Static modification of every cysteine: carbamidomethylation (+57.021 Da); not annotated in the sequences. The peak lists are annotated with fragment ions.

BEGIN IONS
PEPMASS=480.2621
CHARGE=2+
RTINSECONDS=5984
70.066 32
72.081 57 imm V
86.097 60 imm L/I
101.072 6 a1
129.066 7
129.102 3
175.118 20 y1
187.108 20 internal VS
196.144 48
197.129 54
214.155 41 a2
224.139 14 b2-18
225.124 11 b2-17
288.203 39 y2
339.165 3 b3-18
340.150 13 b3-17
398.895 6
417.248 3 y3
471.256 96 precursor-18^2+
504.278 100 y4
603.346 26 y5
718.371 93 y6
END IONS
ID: QIDVSELR
Confidence: near certain
Other possibilities: n/a
Modified residues: none; Formula: C40H70N12O15; Matched intensity: 80%; Cleavages seen: 6 of 7; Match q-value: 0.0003; Source protein: Toxin secretion ATP-binding protein (paxB, Q88RG3); Location: 551-558; Measured neutral mass: 958.510 Da; Stretches of unproven order: Q1-I2

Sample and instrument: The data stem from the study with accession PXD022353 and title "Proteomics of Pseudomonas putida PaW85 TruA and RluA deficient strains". Taxon: Pseudomonas putida KT2440. Sample details: strain: PaW85 (KT2440 isogenic); material: whole cells; genotype: truA deletion; medium: M9 glucose + casamino acids; time: mid-log phase. Protein digestion was performed with trypsin. Instrument = LTQ Orbitrap XL.